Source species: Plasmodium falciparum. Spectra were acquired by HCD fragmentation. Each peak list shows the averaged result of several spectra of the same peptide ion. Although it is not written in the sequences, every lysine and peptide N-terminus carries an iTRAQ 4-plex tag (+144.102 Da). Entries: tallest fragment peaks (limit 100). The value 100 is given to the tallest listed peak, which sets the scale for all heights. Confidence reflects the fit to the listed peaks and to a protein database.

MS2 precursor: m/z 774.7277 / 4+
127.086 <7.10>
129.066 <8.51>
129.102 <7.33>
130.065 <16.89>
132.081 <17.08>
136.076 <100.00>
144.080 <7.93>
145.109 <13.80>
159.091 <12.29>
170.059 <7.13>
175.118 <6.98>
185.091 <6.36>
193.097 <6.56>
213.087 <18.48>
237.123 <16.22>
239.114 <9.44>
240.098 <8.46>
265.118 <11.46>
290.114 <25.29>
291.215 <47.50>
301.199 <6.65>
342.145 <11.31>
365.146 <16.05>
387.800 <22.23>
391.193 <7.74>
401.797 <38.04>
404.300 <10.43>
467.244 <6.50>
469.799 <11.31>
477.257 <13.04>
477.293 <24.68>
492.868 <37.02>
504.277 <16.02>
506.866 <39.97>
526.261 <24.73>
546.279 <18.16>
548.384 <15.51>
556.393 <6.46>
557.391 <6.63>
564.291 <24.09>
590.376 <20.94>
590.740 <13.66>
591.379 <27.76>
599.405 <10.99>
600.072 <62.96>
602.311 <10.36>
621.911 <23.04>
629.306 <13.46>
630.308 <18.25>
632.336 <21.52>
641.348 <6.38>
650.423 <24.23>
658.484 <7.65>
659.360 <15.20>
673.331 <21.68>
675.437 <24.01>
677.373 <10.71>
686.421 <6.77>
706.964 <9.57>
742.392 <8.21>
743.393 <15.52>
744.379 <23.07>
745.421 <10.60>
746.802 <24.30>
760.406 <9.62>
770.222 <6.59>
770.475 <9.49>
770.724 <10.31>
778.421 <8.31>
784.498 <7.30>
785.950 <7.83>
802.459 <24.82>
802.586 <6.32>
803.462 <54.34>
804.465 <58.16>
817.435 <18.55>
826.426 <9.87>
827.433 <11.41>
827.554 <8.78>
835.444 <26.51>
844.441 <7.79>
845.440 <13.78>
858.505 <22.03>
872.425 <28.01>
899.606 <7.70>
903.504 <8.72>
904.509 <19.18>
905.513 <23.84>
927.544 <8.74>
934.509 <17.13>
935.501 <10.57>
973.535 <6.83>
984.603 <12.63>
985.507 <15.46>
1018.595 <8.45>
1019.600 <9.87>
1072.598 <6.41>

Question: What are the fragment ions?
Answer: 175.118 -> y1 +R, 391.193 -> y3 +SE, 504.277 -> y4 +I, 632.336 -> y5 +Q, 745.421 -> y6 +L, 858.505 -> y7 +L, 973.535 -> y8 +D, 1072.598 -> y9 +V, 785.950 -> y12++ +KPE, 927.544 -> y15++ +GLL, 802.586 -> b3 +KLK, 401.797 -> b3++, 506.866 -> b5++ +PI, 557.391 -> b6++ +T, 621.911 -> b7++ +E, 650.423 -> b8++ +G, 706.964 -> b9++ +L, 600.072 -> b11+++ +LK, 675.437 -> b13+++ +PE, 746.802 -> b15+++ +VD, 784.498 -> b16+++ +L, 548.384 -> b6-H2O++, 770.222 -> parent-H2O++++, 770.475 -> parent-NH3++++, 556.393 -> internal-GLLK, 145.109 -> intact tag, 770.724 -> parent-NH3++++ isotope

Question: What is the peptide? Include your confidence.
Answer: {"KLKPITEGLLKPEVDLLQISER": "very strong"}

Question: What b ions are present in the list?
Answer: b3, b5, b6, b7, b8, b9, b11, b13, b15 and b16.

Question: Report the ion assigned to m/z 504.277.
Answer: You are looking at y4 at m/z 504.277, which corresponds to the last 4 residues (ISER), charge 1+.

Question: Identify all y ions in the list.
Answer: y1, y3, y4, y5, y6, y7, y8, y9, y12 and y15.